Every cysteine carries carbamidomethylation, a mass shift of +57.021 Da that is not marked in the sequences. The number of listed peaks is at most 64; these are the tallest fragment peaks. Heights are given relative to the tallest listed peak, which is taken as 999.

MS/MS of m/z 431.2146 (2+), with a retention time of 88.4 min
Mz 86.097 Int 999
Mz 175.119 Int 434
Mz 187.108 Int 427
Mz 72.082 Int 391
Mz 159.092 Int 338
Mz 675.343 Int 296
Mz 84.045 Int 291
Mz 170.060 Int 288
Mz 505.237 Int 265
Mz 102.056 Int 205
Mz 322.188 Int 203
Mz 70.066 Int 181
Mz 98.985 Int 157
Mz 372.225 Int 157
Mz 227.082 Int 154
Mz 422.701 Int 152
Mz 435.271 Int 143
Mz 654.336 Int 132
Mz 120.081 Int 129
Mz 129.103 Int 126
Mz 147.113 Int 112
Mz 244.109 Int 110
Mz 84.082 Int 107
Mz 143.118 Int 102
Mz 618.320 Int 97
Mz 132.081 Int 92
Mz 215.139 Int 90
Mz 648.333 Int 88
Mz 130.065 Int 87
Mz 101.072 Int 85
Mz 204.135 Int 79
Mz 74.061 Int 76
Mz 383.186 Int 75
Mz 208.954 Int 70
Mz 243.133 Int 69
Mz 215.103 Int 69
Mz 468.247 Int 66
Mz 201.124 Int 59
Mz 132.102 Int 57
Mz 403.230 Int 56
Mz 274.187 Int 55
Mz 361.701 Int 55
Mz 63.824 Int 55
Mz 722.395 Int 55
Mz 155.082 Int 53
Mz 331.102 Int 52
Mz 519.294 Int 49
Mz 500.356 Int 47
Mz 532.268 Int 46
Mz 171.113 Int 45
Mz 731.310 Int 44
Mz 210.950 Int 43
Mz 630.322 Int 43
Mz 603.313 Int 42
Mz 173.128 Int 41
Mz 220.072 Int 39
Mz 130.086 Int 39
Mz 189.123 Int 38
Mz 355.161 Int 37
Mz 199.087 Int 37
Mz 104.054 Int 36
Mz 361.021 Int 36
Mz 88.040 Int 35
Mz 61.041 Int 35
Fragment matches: 175.119 -> y1 +R, 505.237 -> y4 +SQD, 618.320 -> y5 +I, 675.343 -> y6 +G, 244.109 -> b2 +WG, 422.701 -> p-17^2, 84.045 -> immonium Q-17, 86.097 -> immonium L/I, 88.040 -> immonium D, 101.072 -> immonium Q, 159.092 -> immonium W
Best match: WGISQDR, 98%
Modifications: none | Matched intensity: 38% | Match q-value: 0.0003 | Observed mass: 860.415 Da

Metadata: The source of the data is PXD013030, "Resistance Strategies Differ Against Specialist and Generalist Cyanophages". Experimental condition: organism: Synechococcus; treatment: cyanophage infection. Proteolysis: trypsin. Peptides were fragmented with HCD and the spectra were recorded on Q Exactive.